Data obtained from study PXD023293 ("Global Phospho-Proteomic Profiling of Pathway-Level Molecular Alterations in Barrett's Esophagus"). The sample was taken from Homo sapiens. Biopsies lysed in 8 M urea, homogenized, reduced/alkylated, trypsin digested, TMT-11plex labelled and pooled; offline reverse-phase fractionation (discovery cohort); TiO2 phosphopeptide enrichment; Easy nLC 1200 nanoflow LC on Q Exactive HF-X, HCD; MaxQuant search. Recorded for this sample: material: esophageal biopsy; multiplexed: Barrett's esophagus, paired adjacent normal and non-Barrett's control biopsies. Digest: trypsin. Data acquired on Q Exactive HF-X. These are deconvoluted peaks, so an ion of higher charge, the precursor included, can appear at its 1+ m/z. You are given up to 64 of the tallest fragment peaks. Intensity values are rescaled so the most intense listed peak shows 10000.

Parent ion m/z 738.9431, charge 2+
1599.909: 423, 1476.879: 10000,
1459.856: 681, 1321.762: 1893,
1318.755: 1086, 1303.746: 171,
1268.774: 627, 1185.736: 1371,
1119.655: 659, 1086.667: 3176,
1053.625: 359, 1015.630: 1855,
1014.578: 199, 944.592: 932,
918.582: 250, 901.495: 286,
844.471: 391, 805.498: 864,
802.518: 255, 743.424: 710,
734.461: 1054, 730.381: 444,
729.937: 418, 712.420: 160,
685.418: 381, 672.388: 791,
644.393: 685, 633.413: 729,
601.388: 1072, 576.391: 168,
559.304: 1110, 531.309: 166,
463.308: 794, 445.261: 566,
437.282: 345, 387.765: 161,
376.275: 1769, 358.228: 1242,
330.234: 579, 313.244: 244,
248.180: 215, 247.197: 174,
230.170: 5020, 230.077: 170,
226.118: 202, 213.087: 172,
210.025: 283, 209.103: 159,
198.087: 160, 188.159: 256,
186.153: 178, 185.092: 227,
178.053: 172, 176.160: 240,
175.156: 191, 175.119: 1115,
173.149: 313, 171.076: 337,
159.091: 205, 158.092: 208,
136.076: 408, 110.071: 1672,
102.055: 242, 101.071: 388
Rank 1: [+229.1629]-QSNLATGLSK[+229.1629] (secure)
Chemical formula: C58[13C]8H115N15[15N]2O20
Calculated mass: 1475.8713 Da
Backbone bonds with an ion: 9 of 9
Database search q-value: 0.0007
Source protein: SH3 domain-containing protein 19 (SH3D19, Q5HYK7)
Protein positions: 377-386
Protein's organism: Homo sapiens
Precursor neutral mass: 1475.872 Da
Residues the ladder does not order: none
Assigned peaks: y1 = 376.275, y2 = 463.308, y3 = 576.391, y4 = 633.413, y5 = 734.461, y6 = 805.498, y7 = 918.582, y9 = 1119.655, b1 = 358.228, b2 = 445.261, b3 = 559.304, b4 = 672.388, b5 = 743.424, b6 = 844.471, b7 = 901.495, b8 = 1014.578, a1 = 330.234, a3 = 531.309, a4 = 644.393, prec-18^2+ = 729.937, prec = 1476.879, imm. Q = 101.071, whole tag = 230.170